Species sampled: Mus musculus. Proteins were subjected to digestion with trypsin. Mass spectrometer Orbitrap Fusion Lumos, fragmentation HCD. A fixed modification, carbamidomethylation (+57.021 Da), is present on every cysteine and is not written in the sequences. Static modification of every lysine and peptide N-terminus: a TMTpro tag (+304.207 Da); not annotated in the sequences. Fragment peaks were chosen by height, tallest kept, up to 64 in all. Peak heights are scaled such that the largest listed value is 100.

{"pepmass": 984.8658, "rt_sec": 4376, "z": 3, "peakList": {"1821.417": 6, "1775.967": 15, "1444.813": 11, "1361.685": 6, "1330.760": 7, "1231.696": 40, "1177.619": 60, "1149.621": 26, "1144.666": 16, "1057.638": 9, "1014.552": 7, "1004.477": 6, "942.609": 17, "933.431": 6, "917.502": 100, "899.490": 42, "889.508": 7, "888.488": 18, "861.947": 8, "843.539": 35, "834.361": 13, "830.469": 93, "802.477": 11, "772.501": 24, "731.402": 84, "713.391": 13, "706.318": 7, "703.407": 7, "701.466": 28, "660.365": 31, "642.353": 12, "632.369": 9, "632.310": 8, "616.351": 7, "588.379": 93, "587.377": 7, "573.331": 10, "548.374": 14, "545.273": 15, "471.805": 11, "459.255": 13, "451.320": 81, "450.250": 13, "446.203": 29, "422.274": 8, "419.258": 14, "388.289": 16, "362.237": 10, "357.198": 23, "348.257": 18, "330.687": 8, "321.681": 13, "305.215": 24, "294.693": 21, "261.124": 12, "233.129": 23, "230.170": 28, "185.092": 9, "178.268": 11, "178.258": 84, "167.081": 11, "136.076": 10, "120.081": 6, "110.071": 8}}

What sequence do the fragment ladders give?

The precursor's neutral mass is 2951.576 Da, given m/z 984.8658 and charge 3+.

The y ladder begins at 19.018 (water plus a proton) and is read from the C-terminus:
y1 451.320: +432.302 = K(+304.21)
y2 588.379: +137.059 = H
y3 701.466: +113.087 = L/I
y4 772.501: +71.035 = A
y5 843.539: +71.038 = A
y6 942.609: +99.070 = V
y7 1057.638: +115.029 = D
y8 1144.666: +87.028 = S
y9 1231.696: +87.030 = S
y10 1330.760: +99.064 = V
y11 1444.813: +114.053 = N
y 1775.967: +331.154 = a gap (residues unknown)
Remainder from the last y ion to MH+: 1176.62 = a gap (residues unknown)

The b series is read from the N-terminus and starts from a proton (1.007):
b1 362.237: +361.230 = G with the terminal +304.21
b2 419.258: +57.021 = G
b4 573.331: +154.073 = a gap that could be G + P
b5 660.365: +87.034 = S
b6 731.402: +71.037 = A
b7 830.469: +99.067 = V
b8 917.502: +87.033 = S
b9 1014.552: +97.050 = P
b10 1177.619: +163.067 = Y

From these steps alone: GG[154.073 Da]SAVSPY[331.154 Da]NVSSDVAALHK. L = Leu or Ile.

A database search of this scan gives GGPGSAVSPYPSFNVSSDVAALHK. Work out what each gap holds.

PG accounts for the 154.073 gap (calc. 154.074).
PSF accounts for the 331.154 gap (calc. 331.153).
Its calculated mass is 2951.564 Da, and the precursor gives 2951.576.

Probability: 0.99
Peaks accounted for: imm H at 110.071, imm F at 120.081, imm Y at 136.076, internal-SP-H2O at 167.081, internal-SP at 185.092, internal-PY-CO at 233.129, internal-PY at 261.124, y2^2 at 294.693, intact tag at 305.215, b1 at 362.237, b2 at 419.258, y5^2 at 422.274, internal-PSFN at 446.203, y1 at 451.320, y6^2 at 471.805, internal-PSFNV at 545.273, b4 at 573.331, y2 at 588.379, y9^2 at 616.351, a5 at 632.369, b5-H2O at 642.353, b5 at 660.365, y3 at 701.466, a6 at 703.407, internal-PYPSFN at 706.318, b6-H2O at 713.391, b6 at 731.402, y4 at 772.501, a7 at 802.477, b7 at 830.469, y5 at 843.539, y14^2 at 888.488, a8 at 889.508, b8-H2O at 899.490, b8 at 917.502, y6 at 942.609, b9 at 1014.552, y7 at 1057.638, y8 at 1144.666, a10 at 1149.621, b10 at 1177.619, y9 at 1231.696, y10 at 1330.760, y11 at 1444.813, y14 at 1775.967